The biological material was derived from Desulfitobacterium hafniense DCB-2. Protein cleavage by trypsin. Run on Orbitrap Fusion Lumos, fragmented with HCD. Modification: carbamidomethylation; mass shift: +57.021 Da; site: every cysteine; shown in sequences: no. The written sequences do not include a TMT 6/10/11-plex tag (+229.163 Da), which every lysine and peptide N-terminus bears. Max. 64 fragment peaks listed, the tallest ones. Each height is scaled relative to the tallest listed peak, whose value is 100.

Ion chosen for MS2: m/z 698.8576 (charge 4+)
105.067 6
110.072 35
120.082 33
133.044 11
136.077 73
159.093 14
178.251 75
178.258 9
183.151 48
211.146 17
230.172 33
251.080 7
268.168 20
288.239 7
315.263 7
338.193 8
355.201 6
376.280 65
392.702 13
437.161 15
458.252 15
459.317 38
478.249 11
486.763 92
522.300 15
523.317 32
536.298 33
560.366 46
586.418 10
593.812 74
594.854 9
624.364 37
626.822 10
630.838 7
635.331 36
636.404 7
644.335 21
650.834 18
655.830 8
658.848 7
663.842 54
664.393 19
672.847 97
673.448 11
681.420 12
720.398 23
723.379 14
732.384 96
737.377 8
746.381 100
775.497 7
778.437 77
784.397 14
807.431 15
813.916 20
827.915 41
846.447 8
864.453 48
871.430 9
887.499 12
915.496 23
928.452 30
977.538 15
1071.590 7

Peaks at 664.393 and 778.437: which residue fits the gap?
The step is 114.044; asparagine (N) has residue mass 114.043 and matches it.

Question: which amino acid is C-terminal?
K, that is, lysine.

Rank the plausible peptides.
LSSFNHGVDTGFYPLGSCTM(+15.99)K
Probability correct: 0.99
Runners-up: -

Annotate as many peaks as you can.
b12 2+: 746.381
b11 2+: 672.847
b7 2+: 486.763
b5: 778.437
b9 2+: 593.812
immonium Y: 136.077
y1: 376.280
b11-H2O 2+: 663.842
y6-CH4SO: 864.453
int. PL-CO: 183.151
y3-CH4SO: 560.366
b13 2+: 827.915
y2-CH4SO: 459.317
y3: 624.364
b10-H2O 2+: 635.331
immonium H: 110.072
whole tag: 230.172
b8 2+: 536.298
immonium F: 120.082
y2: 523.317
y6: 928.452
y4-CH4SO: 720.398
b6: 915.496
b10 2+: 644.335
int. PLG: 268.168
b4: 664.393
int. PL: 211.146
y5-CH4SO: 807.431
b6 2+: 458.252
y7-CH4SO: 977.538
y4: 784.397
y4 2+: 392.702
a6: 887.499
immonium C(cam): 133.044
b7-NH3 2+: 478.249
y5: 871.430
b12-H2O 2+: 737.377
a1: 315.263
b8: 1071.590
int. PLGS: 355.201

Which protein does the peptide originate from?
Probable glycine dehydrogenase (decarboxylating) subunit 2 (gcvPB, B8FT30), residues 62 to 82.